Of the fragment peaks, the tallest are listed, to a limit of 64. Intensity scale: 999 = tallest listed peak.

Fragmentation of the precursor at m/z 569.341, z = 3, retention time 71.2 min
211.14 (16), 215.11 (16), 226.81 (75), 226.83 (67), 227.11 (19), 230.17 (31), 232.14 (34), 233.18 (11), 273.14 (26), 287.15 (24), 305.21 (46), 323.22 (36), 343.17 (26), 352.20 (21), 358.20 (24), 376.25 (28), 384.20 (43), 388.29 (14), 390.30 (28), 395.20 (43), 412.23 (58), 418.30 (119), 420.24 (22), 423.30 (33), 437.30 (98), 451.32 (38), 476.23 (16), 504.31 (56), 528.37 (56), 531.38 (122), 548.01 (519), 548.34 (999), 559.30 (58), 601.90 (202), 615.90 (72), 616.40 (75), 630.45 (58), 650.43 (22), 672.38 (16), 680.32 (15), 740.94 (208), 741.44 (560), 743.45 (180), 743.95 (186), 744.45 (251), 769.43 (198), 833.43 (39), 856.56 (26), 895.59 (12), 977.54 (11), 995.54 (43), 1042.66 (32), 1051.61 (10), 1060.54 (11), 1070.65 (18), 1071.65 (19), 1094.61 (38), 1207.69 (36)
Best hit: [TMTpro]-LLVSRPIFPM[Oxidation]GR
Chance of being right: 90%
Theoretical neutral mass: 1705.0034 Da | Intensity explained: 50% | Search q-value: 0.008 | Protein's organism: Bdellovibrio bacteriovorus | Measured neutral mass: 1705.001 Da
What each peak is: y2-NH3 (215.11), y2 (232.14), tag ion (305.21), a1 (390.30), y4-CH4SO (412.23), b1 (418.30), b5++ (437.30), y4 (476.23), b2 (531.38), precursor-CH4SO+++ (548.01), precursor-CH4SO+++ isotope (548.34), y5-CH4SO (559.30), b8++ (615.90), b8++ isotope (616.40), b3 (630.45), y6-CH4SO (672.38), y7-CH4SO (769.43), y7 (833.43), b5-NH3 (856.56)

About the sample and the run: The origin of the sample is Bdellovibrio bacteriovorus HD100. Experimental condition: strain: HD100 and K-12 MG1655; material: cell pellet; genotype: wild type; medium: Ca/HEPES buffer. Digestion was done with trypsin. The mass spectrometer used for acquisition was Orbitrap Fusion Lumos.